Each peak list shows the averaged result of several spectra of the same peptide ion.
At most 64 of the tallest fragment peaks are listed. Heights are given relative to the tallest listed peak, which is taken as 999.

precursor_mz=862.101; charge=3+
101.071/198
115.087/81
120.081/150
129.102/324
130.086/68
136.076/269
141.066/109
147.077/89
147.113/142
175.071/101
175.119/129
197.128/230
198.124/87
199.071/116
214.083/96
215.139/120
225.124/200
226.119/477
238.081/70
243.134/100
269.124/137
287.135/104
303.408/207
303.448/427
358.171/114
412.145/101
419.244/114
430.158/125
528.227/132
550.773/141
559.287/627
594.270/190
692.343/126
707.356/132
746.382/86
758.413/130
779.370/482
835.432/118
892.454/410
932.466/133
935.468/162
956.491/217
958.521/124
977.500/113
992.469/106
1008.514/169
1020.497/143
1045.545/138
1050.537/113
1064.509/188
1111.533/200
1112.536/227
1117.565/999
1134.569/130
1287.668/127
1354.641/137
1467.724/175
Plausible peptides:
1) GTQAQFIMEKYGIPQISTGDMLR, probability 99%
Monoisotopic mass: 2583.2825 Da | Intensity explained: 51%
Peak assignments:
| m/z | ion |
|---|---|
| 101.071 | immonium Q |
| 120.081 | immonium F |
| 136.076 | immonium Y |
| 141.066 | b2-H2O |
| 175.119 | y1 |
| 198.124 | int(PQ-CO) |
| 226.119 | int(PQ) |
| 269.124 | b3-H2O |
| 287.135 | b3 |
| 358.171 | b4 |
| 419.244 | y3 |
| 550.773 | y10-NH3(2+) |
| 559.287 | y10(2+) |
| 692.343 | y6 |
| 746.382 | b7 |
| 779.370 | y7 |
| 892.454 | y8 |
| 1020.497 | y9 |
| 1117.565 | y10 |
| 1134.569 | b10 |
| 1287.668 | y12 |
| 1354.641 | b12 |
| 1467.724 | b13 |

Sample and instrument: Sample from Escherichia coli. The fragments were produced by HCD.